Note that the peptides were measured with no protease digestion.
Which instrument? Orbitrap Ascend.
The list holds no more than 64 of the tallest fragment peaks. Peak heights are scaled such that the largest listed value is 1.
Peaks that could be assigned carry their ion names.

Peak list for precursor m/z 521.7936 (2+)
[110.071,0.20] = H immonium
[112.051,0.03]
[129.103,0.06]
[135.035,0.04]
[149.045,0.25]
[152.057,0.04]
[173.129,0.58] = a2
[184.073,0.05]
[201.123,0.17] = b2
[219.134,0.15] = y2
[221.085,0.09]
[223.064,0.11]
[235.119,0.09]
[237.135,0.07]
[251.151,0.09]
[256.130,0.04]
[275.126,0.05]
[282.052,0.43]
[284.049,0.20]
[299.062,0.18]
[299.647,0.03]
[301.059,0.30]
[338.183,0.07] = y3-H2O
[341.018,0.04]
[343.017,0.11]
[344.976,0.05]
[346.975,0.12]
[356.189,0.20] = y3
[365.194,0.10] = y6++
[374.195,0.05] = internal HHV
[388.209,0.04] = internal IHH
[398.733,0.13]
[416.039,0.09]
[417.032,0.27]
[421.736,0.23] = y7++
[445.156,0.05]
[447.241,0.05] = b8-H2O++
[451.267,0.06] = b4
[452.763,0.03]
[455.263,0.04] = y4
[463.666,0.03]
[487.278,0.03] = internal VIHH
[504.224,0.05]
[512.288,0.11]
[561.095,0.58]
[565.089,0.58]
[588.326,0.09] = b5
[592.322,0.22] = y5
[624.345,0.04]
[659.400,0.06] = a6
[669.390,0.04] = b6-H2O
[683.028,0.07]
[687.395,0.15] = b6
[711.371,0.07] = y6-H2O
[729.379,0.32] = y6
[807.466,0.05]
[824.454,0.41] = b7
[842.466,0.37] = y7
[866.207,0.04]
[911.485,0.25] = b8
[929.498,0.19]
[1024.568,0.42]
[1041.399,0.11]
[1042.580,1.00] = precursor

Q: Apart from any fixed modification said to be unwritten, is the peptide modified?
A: Negative.

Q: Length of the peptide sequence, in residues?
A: Number of residues: 9.

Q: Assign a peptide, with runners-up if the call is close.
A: TVIHHVHSL (confident, 99%)

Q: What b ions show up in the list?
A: b2, b4, b5, b6, b7 and b8.